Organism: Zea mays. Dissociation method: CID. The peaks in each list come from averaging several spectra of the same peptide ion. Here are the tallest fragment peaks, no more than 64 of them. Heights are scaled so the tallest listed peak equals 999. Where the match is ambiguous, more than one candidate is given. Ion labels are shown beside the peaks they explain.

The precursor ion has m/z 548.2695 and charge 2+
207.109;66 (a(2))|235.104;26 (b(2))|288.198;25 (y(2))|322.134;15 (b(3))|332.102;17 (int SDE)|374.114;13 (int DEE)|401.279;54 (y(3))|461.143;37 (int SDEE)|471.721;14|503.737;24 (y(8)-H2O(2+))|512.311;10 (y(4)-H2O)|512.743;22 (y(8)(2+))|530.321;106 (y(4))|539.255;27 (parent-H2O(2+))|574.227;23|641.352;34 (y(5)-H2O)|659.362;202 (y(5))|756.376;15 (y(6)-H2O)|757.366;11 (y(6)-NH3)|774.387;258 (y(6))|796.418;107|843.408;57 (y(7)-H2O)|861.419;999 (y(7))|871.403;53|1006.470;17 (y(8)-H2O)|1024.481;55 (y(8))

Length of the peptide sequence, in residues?
9 residues.

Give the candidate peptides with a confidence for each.
AYSDEEIIR [99%]

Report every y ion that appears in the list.
y2, y3, y4, y5, y6, y7 and y8.

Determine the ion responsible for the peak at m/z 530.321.
At m/z 530.321: y(4), corresponding to the last 4 residues (EIIR), charge 1+.

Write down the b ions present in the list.
b2 and b3.